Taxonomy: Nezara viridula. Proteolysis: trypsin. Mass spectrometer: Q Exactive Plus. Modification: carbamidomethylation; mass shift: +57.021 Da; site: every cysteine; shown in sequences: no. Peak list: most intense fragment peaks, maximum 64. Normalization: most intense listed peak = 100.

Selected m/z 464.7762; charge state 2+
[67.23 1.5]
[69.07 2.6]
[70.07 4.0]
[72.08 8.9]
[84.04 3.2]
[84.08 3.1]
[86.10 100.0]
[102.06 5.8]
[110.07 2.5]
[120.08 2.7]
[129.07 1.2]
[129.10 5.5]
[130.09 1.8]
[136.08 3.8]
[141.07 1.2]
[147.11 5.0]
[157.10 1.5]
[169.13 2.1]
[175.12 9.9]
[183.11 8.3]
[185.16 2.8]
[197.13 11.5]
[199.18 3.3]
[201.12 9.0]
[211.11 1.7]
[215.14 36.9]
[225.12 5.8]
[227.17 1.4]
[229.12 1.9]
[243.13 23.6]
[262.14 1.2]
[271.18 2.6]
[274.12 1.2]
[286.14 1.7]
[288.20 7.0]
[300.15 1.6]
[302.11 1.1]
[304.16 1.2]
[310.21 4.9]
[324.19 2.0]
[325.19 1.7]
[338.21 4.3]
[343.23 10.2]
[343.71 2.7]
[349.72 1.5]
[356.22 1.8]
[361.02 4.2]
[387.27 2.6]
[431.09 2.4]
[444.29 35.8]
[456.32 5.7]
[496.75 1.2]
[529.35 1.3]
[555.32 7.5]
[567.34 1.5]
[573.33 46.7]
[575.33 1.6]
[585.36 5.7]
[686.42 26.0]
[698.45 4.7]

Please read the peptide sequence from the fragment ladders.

Precursor m/z = 464.7762, charge = 2+, neutral mass = 927.538 Da.

y series, read from the C-terminus, starting from water plus a proton (19.018):
y1 175.12: +156.10 = R
y2 288.20: +113.08 = L/I
y3 387.27: +99.07 = V
y4 444.29: +57.02 = G
y5 573.33: +129.04 = E
y6 686.42: +113.09 = L/I
Last y -> MH+ (whole peptide): 242.13 = a gap that could be E + L/I, or K + N

For the b series, read from the N-terminus and start from a proton (1.007):
b2 243.13: +242.12 = a gap that could be E + L/I, or K + N
b3 356.22: +113.09 = L/I

Together the steps give <242.12>LEGVLR, with each open stretch written as its mass. Any L could be I.

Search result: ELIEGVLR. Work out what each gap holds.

242.12 = EL (calculated 242.127)
Total: 927.539 Da calculated, 927.538 Da from the precursor.

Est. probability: 0.99
Assigned peaks: {"72.08": "Imm-V", "84.04": "Imm-E-H2O", "86.10": "Imm-L/I", "102.06": "a1", "129.10": "internal GV-CO", "157.10": "internal GV", "175.12": "y1", "199.18": "internal LI-CO", "215.14": "a2", "225.12": "b2-H2O", "227.17": "internal LI", "243.13": "b2", "271.18": "y2-NH3", "286.14": "internal EGV", "288.20": "y2", "300.15": "internal IEG", "338.21": "b3-H2O", "343.71": "y6++", "356.22": "b3", "387.27": "y3", "444.29": "y4", "555.32": "y5-H2O", "573.33": "y5", "686.42": "y6"}